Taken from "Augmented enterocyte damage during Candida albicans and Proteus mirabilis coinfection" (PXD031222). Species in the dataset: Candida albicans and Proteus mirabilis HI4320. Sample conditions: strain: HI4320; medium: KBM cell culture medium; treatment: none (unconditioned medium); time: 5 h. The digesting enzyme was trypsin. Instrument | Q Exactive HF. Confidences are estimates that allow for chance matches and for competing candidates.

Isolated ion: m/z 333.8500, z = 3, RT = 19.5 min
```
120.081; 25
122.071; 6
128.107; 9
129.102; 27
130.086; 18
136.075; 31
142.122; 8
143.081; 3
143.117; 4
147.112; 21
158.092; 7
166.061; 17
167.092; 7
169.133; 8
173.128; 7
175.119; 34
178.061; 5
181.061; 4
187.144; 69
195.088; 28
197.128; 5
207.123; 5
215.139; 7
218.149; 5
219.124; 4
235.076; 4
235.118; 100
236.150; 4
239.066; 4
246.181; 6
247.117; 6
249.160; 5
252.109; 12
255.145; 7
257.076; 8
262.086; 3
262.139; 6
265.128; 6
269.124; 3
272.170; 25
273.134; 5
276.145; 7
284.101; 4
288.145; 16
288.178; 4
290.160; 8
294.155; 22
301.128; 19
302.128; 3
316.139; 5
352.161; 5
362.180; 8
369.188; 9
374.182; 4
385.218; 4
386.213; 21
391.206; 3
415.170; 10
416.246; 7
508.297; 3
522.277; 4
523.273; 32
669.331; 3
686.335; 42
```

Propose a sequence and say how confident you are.
VTIYHNPR
Probability correct: 99%
Could also be: n/a

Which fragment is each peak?
mz,ion
175.12,y1 +R
272.17,y2 +P
386.21,y3 +N
523.27,y4 +H
262.14,y4^2
686.34,y5 +Y
158.09,y1-NH3
255.15,y2-NH3
369.19,y3-NH3
173.13,a2
415.17,int. YHN
136.08,imm Y

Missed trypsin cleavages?
None.

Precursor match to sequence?
Taking 333.8505 as the calculated m/z, the error equals -1.6 ppm.

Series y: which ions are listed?
y1, y2, y3, y4 and y5.

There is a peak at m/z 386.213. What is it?
What appears at m/z 386.213 is y3, namely the last 3 residues (NPR), charge 1+.